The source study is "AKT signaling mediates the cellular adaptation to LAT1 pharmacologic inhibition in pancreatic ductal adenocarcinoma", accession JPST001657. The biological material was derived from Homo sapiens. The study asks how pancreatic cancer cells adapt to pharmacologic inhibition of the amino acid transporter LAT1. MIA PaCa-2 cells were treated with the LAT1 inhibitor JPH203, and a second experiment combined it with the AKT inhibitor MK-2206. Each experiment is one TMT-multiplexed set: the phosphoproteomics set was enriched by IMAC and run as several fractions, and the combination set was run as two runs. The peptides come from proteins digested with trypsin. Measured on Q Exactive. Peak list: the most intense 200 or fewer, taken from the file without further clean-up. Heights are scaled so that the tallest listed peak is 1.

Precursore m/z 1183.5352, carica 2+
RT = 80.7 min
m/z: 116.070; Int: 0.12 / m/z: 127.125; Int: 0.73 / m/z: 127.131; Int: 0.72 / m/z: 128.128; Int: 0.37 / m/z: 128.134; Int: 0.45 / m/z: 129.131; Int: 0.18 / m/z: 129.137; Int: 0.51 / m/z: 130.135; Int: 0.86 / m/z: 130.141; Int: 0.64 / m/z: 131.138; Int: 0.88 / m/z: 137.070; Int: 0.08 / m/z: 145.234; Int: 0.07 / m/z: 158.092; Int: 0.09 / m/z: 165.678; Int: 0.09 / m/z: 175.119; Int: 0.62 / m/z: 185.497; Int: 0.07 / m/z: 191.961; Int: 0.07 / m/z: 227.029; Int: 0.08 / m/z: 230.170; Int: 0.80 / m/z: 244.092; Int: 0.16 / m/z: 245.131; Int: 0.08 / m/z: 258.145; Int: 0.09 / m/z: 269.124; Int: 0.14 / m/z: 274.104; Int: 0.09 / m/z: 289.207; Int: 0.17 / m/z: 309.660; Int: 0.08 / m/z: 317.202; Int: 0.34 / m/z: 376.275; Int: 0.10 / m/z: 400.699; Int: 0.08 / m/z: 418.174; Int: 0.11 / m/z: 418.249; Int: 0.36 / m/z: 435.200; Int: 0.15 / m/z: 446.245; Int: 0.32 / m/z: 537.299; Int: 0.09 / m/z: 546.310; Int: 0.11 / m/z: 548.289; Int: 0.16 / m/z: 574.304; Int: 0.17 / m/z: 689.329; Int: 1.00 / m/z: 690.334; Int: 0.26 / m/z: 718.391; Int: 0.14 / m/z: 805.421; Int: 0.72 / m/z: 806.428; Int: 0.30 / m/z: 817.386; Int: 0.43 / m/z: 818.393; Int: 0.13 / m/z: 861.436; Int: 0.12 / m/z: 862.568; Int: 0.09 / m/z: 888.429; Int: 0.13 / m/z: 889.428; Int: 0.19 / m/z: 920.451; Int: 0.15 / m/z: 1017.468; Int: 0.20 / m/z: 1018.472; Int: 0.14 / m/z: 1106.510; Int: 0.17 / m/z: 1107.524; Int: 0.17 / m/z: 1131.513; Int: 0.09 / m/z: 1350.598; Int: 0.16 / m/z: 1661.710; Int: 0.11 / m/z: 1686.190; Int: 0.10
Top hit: (tmt)-SEQDQAENEGEDSAVLMER
Confidence: 99%
Mods: a TMT 6/10/11-plex tag on the N-terminus
Calculated monoisotopic mass: 2365.0543 Da
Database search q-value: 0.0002
Precursor neutral mass: 2365.056 Da
Peak assignments: 127.125 [reporter ion]; 127.131 [reporter ion]; 128.128 [reporter ion]; 128.134 [reporter ion]; 129.131 [reporter ion]; 129.137 [reporter ion]; 130.135 [reporter ion]; 130.141 [reporter ion]; 131.138 [reporter ion]; 158.092 [y1-NH3]; 175.119 [y1]; 230.170 [tag ion]; 244.092 [int(QD)]; 245.131 [int(LM)]; 258.145 [int(SAV)]; 274.104 [int(DSA)]; 289.207 [a1]; 317.202 [b1]; 418.174 [y3-NH3]; 418.249 [a2]; 435.200 [y3]; 446.245 [b2]; 546.310 [a3]; 548.289 [y4]; 574.304 [b3]; 689.329 [b4]; 690.334 [b4 isotope]; 718.391 [y6]; 805.421 [y7]; 806.428 [y7 isotope]; 817.386 [b5]; 818.393 [b5 isotope]; 888.429 [b6]; 920.451 [y8]; 1017.468 [b7]; 1018.472 [b7 isotope]; 1106.510 [y10]; 1131.513 [b8]